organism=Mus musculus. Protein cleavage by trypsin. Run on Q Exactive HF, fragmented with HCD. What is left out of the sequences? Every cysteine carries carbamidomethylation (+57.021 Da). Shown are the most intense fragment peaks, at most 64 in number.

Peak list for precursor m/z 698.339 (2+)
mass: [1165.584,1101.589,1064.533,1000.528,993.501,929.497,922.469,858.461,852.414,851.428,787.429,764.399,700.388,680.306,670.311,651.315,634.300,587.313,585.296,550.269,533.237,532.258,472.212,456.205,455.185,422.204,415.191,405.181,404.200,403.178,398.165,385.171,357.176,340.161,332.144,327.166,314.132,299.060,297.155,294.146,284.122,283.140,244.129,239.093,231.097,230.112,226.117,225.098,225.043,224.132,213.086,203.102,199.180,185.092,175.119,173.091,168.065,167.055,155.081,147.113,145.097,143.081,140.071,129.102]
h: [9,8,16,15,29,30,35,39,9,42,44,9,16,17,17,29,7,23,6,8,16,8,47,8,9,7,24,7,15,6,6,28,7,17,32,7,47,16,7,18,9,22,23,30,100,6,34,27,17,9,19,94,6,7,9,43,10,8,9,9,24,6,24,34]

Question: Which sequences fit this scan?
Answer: {"TETAAASLTQQM(ox)K": "99%"}

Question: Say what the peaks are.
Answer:
129.10 → y1-H2O
143.08 → int. AA
145.10 → int. TA-CO
147.11 → y1
155.08 → int. TA-H2O
173.09 → int. TA
203.10 → a2
213.09 → b2-H2O
226.12 → int. TAA-H2O
230.11 → int. TQ
231.10 → b2
244.13 → int. TAA
294.15 → y2
314.13 → b3-H2O
332.14 → b3
385.17 → b4-H2O
403.18 → b4
405.18 → y3-NH3
422.20 → y3
456.21 → b5-H2O
532.26 → y4-H2O
533.24 → y4-NH3
550.27 → y4
587.31 → y5-CH4SO
651.32 → y5
764.40 → y6
787.43 → y7-CH4SO
851.43 → y7
858.46 → y8-CH4SO
922.47 → y8
929.50 → y9-CH4SO
993.50 → y9
1064.53 → y10
1101.59 → y11-CH4SO
1165.58 → y11

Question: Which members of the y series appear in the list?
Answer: y1, y2, y3, y4, y5, y6, y7, y8, y9, y10 and y11.

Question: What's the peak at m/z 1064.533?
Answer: At m/z 1064.533 the ion is y10, which denotes the last 10 residues (AAASLTQQMK), charge 1+.

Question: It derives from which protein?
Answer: Centrosomal protein of 55 kDa (Cep55, Q8BT07), residues 209 to 221.

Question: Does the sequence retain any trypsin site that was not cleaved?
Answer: No missed cleavages.